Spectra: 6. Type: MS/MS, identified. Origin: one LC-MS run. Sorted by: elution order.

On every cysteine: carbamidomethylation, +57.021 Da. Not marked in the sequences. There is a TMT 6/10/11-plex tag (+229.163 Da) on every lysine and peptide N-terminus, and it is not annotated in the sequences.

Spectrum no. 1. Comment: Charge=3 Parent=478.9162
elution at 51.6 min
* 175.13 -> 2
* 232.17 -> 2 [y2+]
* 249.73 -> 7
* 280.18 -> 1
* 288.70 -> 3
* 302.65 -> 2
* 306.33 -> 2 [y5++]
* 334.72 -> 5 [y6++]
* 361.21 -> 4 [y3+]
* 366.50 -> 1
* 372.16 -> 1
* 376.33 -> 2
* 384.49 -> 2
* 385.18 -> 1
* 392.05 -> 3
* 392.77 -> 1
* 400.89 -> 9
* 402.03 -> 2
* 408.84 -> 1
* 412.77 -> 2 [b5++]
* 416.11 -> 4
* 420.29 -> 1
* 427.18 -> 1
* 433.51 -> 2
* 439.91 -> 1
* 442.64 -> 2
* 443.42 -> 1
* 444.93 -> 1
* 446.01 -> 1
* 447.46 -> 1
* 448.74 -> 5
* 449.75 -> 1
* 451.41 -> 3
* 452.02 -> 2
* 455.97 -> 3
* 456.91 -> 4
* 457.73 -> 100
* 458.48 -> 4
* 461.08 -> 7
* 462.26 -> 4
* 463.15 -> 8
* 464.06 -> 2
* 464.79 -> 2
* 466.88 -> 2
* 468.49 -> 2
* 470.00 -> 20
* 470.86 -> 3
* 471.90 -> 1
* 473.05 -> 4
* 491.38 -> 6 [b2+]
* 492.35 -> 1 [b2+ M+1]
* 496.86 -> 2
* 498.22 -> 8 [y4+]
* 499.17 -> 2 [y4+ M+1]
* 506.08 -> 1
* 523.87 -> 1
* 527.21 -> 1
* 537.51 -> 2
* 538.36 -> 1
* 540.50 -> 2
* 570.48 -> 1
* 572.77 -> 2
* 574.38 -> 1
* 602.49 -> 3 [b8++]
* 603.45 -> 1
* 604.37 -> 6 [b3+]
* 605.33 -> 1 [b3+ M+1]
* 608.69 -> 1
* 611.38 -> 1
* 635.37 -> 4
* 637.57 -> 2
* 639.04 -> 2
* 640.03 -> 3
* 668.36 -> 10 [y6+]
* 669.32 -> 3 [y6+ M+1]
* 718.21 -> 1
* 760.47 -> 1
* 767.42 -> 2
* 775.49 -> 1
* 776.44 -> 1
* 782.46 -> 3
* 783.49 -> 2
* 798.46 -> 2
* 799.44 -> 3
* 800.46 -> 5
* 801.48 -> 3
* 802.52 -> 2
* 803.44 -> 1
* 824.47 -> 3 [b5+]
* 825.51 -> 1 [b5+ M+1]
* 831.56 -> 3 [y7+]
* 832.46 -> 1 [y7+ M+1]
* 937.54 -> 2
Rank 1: M(ox)NLYGLHEGR (very strong, 99%)

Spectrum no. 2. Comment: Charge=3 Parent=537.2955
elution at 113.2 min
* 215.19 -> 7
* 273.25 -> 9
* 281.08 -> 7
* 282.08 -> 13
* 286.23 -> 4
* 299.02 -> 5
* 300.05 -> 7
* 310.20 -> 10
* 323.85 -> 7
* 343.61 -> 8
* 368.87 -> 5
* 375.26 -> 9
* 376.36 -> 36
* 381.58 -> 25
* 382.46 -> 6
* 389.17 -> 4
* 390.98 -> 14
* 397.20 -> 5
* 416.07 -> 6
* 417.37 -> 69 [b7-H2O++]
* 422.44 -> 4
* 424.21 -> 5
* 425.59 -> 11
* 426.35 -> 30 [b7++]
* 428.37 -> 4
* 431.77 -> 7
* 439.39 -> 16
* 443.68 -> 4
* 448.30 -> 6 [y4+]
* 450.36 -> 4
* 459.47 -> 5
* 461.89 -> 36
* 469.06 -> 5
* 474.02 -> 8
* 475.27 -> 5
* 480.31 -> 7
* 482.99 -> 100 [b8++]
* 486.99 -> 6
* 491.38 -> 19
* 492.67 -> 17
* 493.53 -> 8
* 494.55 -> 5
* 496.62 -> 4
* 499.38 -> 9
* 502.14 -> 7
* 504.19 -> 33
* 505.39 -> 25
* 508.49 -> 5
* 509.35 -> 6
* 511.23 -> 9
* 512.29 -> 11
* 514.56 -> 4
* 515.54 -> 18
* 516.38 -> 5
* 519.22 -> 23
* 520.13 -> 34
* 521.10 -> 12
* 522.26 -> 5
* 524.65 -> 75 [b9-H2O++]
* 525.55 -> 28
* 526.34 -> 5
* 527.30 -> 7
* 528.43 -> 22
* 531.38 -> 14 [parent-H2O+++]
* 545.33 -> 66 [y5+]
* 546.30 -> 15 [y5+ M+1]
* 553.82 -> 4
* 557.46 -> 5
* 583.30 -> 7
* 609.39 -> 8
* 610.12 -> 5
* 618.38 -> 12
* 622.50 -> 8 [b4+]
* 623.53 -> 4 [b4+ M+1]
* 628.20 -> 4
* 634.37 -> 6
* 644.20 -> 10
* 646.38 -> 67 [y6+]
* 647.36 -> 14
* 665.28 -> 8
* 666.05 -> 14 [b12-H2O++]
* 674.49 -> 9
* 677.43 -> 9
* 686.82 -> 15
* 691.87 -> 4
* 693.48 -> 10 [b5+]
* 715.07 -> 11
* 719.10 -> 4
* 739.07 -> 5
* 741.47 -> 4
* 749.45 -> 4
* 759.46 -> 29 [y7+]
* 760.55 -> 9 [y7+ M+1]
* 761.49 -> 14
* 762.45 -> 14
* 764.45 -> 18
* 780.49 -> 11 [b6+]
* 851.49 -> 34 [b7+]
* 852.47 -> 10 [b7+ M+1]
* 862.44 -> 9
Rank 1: SFSAASAITPSVSR (very strong, 99%)
Protein's organism: Mus musculus

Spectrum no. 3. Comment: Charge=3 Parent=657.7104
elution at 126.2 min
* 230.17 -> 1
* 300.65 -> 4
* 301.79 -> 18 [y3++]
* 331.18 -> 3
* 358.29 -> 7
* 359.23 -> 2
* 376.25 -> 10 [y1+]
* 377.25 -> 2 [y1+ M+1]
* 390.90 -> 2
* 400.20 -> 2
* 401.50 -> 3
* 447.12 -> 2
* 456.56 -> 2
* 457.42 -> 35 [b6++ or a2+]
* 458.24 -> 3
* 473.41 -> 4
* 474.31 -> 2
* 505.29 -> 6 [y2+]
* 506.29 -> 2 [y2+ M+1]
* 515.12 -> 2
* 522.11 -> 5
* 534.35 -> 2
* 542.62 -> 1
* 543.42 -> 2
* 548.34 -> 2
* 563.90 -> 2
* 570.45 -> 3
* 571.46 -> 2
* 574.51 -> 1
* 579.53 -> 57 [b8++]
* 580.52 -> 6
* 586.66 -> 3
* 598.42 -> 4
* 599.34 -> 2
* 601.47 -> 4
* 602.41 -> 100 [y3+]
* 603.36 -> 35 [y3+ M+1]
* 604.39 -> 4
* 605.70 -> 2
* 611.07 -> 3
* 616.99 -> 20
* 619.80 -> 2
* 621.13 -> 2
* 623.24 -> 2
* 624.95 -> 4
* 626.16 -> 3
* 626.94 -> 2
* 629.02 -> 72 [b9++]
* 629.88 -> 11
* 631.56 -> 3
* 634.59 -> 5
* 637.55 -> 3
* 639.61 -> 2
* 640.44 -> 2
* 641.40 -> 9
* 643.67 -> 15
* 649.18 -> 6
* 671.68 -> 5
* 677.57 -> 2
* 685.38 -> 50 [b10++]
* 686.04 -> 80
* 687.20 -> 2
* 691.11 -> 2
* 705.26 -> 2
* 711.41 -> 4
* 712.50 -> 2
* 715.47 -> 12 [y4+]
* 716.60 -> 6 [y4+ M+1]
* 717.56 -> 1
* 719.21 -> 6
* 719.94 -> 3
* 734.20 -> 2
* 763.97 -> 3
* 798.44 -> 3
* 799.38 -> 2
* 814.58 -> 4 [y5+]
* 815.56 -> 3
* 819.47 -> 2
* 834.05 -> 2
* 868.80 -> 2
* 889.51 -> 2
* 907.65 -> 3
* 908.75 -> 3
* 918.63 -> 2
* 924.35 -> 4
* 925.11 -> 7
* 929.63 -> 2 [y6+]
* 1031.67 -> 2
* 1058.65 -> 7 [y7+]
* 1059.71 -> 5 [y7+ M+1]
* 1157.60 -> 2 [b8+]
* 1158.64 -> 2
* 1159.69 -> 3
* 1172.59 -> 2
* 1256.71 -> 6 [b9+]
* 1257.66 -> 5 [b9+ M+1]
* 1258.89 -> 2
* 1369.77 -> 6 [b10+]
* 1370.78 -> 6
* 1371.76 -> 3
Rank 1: RVDVVDEDVLPEK (very strong, 99%)

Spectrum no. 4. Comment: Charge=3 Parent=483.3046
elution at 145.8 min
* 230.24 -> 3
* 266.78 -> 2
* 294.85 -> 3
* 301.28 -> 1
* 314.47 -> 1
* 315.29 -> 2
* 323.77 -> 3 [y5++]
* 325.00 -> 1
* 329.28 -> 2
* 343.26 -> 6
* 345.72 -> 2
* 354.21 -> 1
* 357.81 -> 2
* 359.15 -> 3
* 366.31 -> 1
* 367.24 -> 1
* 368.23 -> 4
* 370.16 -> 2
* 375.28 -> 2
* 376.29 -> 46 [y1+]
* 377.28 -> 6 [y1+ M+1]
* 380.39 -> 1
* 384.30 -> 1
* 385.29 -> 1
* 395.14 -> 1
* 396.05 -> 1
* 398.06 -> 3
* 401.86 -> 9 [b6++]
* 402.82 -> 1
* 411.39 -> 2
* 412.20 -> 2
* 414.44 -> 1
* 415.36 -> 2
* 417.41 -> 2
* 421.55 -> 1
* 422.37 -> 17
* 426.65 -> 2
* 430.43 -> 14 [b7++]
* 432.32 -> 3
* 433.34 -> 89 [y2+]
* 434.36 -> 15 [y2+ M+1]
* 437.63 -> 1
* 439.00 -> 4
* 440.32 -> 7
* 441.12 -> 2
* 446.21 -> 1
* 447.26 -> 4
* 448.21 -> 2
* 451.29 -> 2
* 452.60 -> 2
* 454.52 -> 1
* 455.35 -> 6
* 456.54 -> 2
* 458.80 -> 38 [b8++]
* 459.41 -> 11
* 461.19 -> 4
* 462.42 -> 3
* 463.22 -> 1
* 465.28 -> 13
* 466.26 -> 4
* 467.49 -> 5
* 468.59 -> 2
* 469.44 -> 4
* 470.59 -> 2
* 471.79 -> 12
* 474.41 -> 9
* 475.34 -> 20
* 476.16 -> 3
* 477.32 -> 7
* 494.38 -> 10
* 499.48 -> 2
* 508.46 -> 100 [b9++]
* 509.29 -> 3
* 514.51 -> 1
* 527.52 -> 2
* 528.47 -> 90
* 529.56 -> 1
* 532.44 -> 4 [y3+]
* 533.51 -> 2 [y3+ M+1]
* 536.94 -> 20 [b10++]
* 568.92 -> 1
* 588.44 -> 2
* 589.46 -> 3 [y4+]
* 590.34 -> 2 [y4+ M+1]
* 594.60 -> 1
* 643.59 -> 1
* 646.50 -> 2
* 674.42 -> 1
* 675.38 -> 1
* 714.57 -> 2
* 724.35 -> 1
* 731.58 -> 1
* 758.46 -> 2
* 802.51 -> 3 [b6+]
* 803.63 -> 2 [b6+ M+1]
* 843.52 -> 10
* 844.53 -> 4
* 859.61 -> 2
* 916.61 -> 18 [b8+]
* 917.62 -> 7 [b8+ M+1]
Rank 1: VVVFGAGGVGK (very strong, 99%)
Protein's organism: Mus musculus

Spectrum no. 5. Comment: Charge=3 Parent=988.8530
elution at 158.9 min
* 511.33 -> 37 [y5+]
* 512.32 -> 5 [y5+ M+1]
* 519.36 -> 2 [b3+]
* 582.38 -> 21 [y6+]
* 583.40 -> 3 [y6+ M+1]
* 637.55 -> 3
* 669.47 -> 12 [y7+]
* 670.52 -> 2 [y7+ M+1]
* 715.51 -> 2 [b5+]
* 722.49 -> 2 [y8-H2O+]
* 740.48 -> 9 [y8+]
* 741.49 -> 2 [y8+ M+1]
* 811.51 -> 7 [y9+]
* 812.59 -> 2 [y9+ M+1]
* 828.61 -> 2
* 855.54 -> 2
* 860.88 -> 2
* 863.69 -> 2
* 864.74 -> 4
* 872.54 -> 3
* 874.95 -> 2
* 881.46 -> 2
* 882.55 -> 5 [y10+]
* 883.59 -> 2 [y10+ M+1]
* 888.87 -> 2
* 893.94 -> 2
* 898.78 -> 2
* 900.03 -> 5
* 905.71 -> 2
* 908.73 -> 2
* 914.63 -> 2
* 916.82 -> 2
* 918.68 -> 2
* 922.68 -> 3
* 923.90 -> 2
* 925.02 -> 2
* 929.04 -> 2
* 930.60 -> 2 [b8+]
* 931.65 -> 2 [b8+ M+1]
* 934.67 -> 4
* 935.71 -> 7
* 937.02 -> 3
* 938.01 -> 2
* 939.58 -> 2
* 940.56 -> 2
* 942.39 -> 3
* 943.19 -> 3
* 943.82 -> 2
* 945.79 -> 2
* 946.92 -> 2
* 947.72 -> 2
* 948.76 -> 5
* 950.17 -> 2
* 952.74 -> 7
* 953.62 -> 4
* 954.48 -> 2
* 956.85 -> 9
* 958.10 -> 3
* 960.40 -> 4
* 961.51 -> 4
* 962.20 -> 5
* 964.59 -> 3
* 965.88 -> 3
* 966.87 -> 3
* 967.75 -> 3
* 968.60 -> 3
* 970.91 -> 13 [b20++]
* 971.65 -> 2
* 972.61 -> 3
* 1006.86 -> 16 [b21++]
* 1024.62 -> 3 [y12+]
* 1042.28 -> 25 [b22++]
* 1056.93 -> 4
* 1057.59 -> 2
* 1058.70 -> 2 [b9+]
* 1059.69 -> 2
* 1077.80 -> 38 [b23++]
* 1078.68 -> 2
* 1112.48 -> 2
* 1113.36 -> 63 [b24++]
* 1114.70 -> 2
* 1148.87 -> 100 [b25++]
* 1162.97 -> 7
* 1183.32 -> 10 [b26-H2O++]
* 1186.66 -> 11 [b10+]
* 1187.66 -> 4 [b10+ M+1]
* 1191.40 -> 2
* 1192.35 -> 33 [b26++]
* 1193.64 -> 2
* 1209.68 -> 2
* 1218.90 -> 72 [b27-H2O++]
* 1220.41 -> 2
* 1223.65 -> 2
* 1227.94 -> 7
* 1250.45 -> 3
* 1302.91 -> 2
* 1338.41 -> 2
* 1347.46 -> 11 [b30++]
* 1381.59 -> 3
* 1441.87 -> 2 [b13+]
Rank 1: FAAPVSGAQQPSASAGAAAAAAAAASAPAAPR (strong, 90%)
Protein's organism: Mus musculus

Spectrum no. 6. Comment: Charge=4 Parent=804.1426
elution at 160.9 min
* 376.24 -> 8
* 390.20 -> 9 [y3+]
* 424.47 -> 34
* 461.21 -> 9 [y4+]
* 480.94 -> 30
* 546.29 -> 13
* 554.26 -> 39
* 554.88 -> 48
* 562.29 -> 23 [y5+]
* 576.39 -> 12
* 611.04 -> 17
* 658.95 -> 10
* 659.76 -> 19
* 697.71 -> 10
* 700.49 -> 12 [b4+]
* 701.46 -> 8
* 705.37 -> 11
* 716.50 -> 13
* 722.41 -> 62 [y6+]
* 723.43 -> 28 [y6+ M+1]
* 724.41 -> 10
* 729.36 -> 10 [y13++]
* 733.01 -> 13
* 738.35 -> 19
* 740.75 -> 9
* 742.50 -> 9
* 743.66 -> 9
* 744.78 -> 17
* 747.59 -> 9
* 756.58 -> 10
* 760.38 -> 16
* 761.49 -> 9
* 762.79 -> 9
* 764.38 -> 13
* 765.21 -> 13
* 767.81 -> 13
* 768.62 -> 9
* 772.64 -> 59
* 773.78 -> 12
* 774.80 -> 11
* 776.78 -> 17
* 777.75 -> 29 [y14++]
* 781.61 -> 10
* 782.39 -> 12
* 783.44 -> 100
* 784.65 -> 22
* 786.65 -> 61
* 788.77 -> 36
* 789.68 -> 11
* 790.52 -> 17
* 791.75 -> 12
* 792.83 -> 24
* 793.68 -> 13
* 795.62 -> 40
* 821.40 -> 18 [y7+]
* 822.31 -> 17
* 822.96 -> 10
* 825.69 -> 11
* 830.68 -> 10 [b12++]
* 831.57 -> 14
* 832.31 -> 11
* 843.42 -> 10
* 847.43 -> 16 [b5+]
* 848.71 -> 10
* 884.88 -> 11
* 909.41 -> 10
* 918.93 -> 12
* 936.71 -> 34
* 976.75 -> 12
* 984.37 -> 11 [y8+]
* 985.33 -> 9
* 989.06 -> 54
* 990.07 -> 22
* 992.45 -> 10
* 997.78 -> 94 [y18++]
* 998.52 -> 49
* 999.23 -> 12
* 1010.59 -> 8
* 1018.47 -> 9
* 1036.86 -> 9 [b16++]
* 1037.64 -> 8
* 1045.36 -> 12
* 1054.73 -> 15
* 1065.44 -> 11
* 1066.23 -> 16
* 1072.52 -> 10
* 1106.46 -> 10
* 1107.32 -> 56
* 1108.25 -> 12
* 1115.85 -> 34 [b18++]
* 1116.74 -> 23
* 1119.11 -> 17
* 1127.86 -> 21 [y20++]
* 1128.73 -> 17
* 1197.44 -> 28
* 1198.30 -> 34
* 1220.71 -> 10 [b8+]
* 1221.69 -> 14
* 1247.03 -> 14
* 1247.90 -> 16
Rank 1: LENNM(ox)LM(ox)LPSVRPEDAGTYVCTATNR (very strong, 99%)
Protein's organism: Mus musculus

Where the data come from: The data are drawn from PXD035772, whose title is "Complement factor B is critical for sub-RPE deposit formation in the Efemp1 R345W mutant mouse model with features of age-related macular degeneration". The analysed material came from Mus musculus. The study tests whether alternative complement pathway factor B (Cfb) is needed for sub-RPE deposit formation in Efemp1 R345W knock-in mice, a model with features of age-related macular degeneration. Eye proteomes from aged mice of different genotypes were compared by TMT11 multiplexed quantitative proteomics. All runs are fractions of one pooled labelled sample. Whole eyes minus lens; reduction, alkylation, ethanol-chloroform precipitation, trypsin digestion, TMT11 labelling, pooled, high-pH reversed-phase fractionation into 12 fractions, SPS-MS3 on Orbitrap Fusion Lumos. Proteins were proteolysed with trypsin. Setup: Orbitrap Fusion Lumos, CID. Fragment tolerance: 0.5 m/z.